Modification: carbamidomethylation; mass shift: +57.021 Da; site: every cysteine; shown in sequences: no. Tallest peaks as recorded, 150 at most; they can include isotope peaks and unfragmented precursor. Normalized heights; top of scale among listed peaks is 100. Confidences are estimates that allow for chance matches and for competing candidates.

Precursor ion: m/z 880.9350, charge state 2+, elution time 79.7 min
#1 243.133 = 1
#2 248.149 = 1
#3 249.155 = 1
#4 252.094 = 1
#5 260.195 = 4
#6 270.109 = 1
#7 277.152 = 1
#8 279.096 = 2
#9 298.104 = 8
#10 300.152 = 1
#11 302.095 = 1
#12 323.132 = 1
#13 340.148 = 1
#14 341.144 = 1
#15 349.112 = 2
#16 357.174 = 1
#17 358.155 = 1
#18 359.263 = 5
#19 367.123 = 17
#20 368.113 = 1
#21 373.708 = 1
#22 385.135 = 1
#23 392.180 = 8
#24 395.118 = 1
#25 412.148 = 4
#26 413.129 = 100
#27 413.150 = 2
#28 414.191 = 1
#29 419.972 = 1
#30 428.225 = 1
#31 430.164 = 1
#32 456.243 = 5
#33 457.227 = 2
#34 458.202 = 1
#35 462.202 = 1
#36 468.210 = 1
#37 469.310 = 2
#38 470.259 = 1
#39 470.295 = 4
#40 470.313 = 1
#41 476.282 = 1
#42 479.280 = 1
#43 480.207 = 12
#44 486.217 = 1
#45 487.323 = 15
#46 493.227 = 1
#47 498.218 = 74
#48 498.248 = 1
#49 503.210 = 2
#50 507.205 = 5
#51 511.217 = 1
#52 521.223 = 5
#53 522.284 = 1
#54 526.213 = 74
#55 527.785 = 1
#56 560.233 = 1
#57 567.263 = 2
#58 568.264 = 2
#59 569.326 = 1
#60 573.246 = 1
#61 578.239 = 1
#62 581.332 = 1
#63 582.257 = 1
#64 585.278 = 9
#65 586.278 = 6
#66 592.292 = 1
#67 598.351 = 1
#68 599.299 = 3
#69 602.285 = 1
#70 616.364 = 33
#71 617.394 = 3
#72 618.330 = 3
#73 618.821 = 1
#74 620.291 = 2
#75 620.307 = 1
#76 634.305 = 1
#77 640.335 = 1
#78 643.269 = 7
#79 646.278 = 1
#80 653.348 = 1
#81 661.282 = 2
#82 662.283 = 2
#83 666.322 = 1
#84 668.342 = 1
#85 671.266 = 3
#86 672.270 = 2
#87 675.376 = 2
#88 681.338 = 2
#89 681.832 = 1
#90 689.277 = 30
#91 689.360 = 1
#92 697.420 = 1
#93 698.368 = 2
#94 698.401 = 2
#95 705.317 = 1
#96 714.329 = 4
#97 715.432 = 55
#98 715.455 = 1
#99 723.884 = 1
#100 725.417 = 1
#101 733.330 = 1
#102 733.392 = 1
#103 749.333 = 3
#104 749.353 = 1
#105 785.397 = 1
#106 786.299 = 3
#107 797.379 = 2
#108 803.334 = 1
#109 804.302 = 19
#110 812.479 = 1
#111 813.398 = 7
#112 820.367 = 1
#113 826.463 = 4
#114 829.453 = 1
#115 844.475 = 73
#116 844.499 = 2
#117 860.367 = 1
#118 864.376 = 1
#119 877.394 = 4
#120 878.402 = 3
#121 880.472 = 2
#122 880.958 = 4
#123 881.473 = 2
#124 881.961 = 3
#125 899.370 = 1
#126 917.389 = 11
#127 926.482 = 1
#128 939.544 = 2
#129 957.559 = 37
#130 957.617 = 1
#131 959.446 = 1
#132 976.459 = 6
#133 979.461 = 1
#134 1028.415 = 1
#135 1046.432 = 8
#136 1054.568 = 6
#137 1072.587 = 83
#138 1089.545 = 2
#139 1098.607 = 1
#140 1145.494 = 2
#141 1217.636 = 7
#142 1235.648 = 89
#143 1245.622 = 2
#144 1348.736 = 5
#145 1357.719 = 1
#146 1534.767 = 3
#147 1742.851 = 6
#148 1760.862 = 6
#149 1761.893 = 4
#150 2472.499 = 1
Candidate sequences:
1. (-17.03)-QDADIYDLEVEQVLK	secure, 99%
Molecular formula: C78H121N17O29
Calculated mass: 1759.8516 Da
Precursor mass error: +2.2 ppm
Intensity explained: 81%
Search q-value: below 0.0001
Ion assignments: b4 = 413.13; y10 = 1235.65; y9 = 1072.59; b5 = 526.21; a5 = 498.22; y7 = 844.48; y6 = 715.43; y8 = 957.56; y5 = 616.36; b6 = 689.28; b7 = 804.30; y4 = 487.32; b8 = 917.39; b9 = 1046.43; b3 = 298.10; int(DIY) = 392.18; y10-H2O = 1217.64; p = 1760.86; y9-H2O = 1054.57; y3 = 359.26; y11 = 1348.74; int(VEQV) = 456.24; int(YDLE) = 521.22; int(DIYD) = 507.21; y4-NH3 = 470.30; y7-H2O = 826.46; y2 = 260.20; b6-H2O = 671.27; y10++ = 618.33; b7-H2O = 786.30; y6-NH3 = 698.40; b10 = 1145.49; a6 = 661.28; b6-H2O 13C = 672.27; y8-H2O = 939.54; int(DLEV) = 457.23; y4-H2O = 469.31; a6 13C = 662.28; int(YD) = 279.10; int(EVEQ) = 486.22; int(VEQ) = 357.17; y5-H2O = 598.35; int(DAD) = 302.10; int(LE) = 243.13; y8++ = 479.28; b4-H2O = 395.12; a3 = 270.11; b8-H2O = 899.37; int(EQVL) = 470.26; int(IY) = 277.15; y4-H2O 13C = 470.31; int(ADI) = 300.15; a4 = 385.14; b9-H2O = 1028.42; y6-H2O = 697.42

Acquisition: Digestion enzyme: trypsin. Data acquired on timsTOF Pro.